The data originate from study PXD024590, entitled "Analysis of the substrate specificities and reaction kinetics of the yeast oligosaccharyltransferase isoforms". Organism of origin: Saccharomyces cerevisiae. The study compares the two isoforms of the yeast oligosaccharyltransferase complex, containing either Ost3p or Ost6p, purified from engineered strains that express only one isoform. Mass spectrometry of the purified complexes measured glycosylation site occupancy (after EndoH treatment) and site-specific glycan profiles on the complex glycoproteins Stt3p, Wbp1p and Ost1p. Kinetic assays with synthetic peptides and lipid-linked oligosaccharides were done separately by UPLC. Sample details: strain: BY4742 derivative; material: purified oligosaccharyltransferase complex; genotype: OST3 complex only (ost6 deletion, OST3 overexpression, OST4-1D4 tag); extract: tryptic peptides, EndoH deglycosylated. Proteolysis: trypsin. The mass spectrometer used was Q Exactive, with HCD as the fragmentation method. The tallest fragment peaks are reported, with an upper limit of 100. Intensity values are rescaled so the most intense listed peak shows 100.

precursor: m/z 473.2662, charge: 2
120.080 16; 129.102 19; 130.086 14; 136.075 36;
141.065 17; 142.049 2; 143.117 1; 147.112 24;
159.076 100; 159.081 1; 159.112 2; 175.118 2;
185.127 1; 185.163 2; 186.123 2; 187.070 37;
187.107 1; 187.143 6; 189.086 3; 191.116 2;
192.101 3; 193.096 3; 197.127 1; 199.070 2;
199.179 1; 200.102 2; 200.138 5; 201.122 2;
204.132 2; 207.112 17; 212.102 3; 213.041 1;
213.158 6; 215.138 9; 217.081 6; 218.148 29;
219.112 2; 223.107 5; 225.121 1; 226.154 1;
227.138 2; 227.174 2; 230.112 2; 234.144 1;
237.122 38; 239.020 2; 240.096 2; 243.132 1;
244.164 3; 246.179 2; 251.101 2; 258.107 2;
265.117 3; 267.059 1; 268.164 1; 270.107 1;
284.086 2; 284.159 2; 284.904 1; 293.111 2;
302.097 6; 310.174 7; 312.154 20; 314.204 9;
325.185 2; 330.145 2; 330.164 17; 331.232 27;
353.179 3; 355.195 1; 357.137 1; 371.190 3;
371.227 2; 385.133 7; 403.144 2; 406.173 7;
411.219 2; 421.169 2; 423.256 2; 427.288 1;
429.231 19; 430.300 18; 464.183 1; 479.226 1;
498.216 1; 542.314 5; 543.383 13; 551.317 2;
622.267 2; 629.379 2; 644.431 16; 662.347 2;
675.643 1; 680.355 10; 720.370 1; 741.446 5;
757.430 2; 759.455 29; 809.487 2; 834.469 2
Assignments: 129.102 y1-H2O, 130.086 y1-NH3, 147.112 y1, 159.076 a2, 185.127 internal IA, 185.163 internal LV-CO, 187.070 b2, 187.143 internal TL-CO, 189.086 internal DT-CO, 197.127 internal TL-H2O, 199.070 internal DT-H2O, 200.138 y2-H2O, 201.122 y2-NH3, 213.158 internal LV, 215.138 internal TL, 217.081 internal DT, 218.148 y2, 284.086 b3-H2O, 302.097 b3, 312.154 internal DTL-H2O, 314.204 y3-NH3, 330.164 internal DTL, 331.232 y3, 371.227 y7-H2O²⁺, 385.133 b4-H2O, 403.144 b4, 427.288 internal TLVI, 429.231 internal DTLV, 430.300 y4, 498.216 b5-H2O, 543.383 y5, 644.431 y6, 741.446 y7-H2O, 759.455 y7
Plausible peptides:
  DADTLVIAK (near certain, 99%)
Modified residues: none
Chemical formula: C41H72N10O15
Calculated monoisotopic mass: 944.5179 Da
Mass error: -0.0 ppm
Matched intensity: 64%
Source protein: Sterol esterase TGL1 (TGL1, P34163)
Taxon: Saccharomyces cerevisiae